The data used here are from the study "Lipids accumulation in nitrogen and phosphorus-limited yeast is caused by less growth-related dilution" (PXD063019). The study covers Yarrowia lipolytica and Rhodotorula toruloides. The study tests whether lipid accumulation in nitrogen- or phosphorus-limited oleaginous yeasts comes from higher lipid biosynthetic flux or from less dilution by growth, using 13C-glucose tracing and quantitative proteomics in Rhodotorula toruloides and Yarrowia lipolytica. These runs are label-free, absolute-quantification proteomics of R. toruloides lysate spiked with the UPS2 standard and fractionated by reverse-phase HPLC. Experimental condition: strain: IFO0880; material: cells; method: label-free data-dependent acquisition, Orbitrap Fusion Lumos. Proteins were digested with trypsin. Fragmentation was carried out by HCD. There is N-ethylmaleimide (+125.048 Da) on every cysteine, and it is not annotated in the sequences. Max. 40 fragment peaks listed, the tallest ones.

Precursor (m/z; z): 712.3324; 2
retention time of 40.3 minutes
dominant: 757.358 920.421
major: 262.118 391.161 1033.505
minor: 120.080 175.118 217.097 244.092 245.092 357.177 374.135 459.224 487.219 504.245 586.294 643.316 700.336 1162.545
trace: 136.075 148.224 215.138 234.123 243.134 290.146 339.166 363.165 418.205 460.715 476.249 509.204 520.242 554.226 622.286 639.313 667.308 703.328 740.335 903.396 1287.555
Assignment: FNELYGGGPAQDR
Match probability: 99%
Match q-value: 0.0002
Annotated peaks: 120.080 -> Imm-F, 136.075 -> Imm-Y, 175.118 -> y1, 215.138 -> internal EL-CO, 234.123 -> a2, 243.134 -> internal EL, 244.092 -> internal NE, 245.092 -> b2-NH3, 262.118 -> b2, 290.146 -> y2, 339.166 -> internal NEL-H2O, 357.177 -> internal NEL, 363.165 -> a3, 374.135 -> b3-NH3, 391.161 -> b3, 418.205 -> y3, 460.715 -> y9 2+, 476.249 -> a4, 487.219 -> b4-NH3, 504.245 -> b4, 520.242 -> internal NELY, 586.294 -> y5, 639.313 -> a5, 643.316 -> y6, 667.308 -> b5, 700.336 -> y7, 703.328 -> parent-H2O 2+, 740.335 -> y8-NH3, 757.358 -> y8, 903.396 -> y9-NH3, 920.421 -> y9, 1033.505 -> y10, 1162.545 -> y11